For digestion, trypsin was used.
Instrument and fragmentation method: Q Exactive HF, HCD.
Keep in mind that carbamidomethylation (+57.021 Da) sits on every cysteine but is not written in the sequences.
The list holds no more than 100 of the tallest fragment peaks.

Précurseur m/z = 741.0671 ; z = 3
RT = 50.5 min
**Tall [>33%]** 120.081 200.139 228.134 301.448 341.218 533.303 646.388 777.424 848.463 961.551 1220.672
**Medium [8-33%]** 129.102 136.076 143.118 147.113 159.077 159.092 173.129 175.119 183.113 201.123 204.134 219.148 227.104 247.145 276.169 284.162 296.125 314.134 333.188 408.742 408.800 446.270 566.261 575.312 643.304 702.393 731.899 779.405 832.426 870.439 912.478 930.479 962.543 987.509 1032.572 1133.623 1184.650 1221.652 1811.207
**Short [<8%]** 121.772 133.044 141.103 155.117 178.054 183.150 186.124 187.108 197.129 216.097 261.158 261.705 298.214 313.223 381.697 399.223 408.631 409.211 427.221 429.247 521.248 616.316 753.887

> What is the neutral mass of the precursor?
It comes to 2220.179 Da, via (m/z − 1.00728) × 3.

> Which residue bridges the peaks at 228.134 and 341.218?
Spacing 113.084 -> leucine or isoleucine (L/I), residue mass 113.084.

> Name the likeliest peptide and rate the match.
- NLIFSPESISTALAMLSLGTR, 0.99

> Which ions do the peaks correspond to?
{"F immonium": 120.081, "internal GT": 159.077, "internal SI-CO": 173.129, "y1+": 175.119, "internal SI-H2O": 183.113, "a2+": 200.139, "internal SI": 201.123, "internal PE": 227.104, "b2+": 228.134, "internal IF": 261.158, "y2+": 276.169, "internal SPE-H2O": 296.125, "a3+": 313.223, "internal SPE": 314.134, "y3+": 333.188, "b3+": 341.218, "internal PESI": 427.221, "y4-NH3+": 429.247, "y4+": 446.270, "y5+": 533.303, "b5+": 575.312, "y6+": 646.388, "y14-NH3++": 702.393, "y7+": 777.424, "y8+": 848.463, "b8-H2O+": 870.439, "y9+": 961.551, "y10+": 1032.572, "y11+": 1133.623, "y12+": 1220.672}